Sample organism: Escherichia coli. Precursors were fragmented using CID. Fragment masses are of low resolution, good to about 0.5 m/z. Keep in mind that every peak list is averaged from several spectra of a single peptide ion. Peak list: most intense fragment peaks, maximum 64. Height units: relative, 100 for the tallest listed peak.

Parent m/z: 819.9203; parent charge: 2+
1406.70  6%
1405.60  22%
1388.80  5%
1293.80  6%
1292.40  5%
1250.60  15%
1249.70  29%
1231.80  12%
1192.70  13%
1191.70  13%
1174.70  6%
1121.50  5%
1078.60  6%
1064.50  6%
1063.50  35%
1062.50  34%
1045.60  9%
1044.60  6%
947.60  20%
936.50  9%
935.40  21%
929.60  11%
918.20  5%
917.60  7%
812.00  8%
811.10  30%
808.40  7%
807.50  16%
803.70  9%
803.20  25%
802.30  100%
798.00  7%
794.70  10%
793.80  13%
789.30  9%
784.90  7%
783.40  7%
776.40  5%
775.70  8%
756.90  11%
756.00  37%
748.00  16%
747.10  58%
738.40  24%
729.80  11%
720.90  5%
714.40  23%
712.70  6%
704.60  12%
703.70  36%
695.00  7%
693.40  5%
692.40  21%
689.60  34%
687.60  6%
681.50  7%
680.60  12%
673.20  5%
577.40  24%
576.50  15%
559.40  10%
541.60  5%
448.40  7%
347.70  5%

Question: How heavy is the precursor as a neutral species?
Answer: 1637.826 Da, obtained as 2 × (m/z − 1.00728).

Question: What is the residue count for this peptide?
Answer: Residue count: 14.

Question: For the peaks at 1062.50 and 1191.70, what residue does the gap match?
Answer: Spacing 129.20 -> glutamate (E), residue mass 129.04.

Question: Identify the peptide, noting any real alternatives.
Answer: FNKGEKKDDETLSK - 0.99

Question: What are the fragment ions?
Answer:
ion	m/z
y_4	448.40
y_5	577.40
y_6	692.40
y_7	807.50
y_8	935.40
y_9	1063.50
y_11	1249.70
y_12 2+	689.60
b_5	576.50
b_8	947.60
b_9	1062.50
b_10	1191.70
b_12	1405.60
b_12 2+	703.70
y_8-H2O	917.60
y_12-H2O 2+	680.60
b_6-NH3	687.60
b_8-H2O	929.60
b_9-H2O	1044.60
b_12-NH3	1388.80
b_5-NH3 or y_5-H2O	559.40
b_9-NH3 or y_9-H2O	1045.60
parent-H2O 2+	811.10
y_6 M+1	693.40
y_7 M+1	808.40
y_8 M+1	936.50
y_9 M+1	1064.50
y_11 M+1	1250.60
b_12 M+1	1406.70

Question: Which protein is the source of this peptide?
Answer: Phosphoglycerate kinase (pgk, P0A799), residues 114 to 127.

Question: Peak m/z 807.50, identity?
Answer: The peak at m/z 807.50 is y_7: the last 7 residues (DDETLSK), charge 1+.

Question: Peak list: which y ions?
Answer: y4, y5, y6, y7, y8, y9, y11 and y12.